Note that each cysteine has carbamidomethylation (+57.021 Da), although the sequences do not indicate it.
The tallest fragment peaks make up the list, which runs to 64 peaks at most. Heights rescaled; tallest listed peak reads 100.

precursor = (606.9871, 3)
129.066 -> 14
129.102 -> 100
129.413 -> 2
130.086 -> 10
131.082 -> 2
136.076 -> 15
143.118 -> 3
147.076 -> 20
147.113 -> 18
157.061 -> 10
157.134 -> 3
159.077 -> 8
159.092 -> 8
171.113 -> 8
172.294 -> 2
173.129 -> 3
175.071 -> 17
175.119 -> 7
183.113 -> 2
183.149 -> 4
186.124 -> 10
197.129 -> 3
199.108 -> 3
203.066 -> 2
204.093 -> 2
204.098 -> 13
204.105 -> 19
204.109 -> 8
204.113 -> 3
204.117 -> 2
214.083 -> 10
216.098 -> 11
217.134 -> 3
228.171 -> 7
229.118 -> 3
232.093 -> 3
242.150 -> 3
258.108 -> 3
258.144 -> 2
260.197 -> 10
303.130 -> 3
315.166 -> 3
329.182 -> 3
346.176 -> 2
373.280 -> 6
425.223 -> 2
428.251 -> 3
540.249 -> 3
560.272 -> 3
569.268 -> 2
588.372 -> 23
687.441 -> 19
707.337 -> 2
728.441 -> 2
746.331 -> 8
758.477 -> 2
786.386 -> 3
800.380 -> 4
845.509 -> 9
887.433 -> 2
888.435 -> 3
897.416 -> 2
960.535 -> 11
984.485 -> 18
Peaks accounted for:
129.102: y1-18
130.086: y1-17
147.076: a2
147.113: y1
157.061: b2-18
175.071: b2
204.098: a3
214.083: b3-18
216.098: int SGA
232.093: b3
258.144: int SAV
260.197: y2
303.130: b4
315.166: int GKE
329.182: int SQL
373.280: y3
428.251: int VSQL
588.372: y5
687.441: y6
746.331: b8
758.477: y7
845.509: y8
960.535: y9
Possible peptides:
1. SSGAGKEEIDSAVSQLLK, secure
Chemical formula: C76H131N21O30 | Theoretical neutral mass: 1817.9371 Da | Explained intensity: 61% | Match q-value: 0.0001 | Neutral mass: 1817.939 Da

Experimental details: The proteins had been digested by trypsin. Instrument for these spectra: Q Exactive.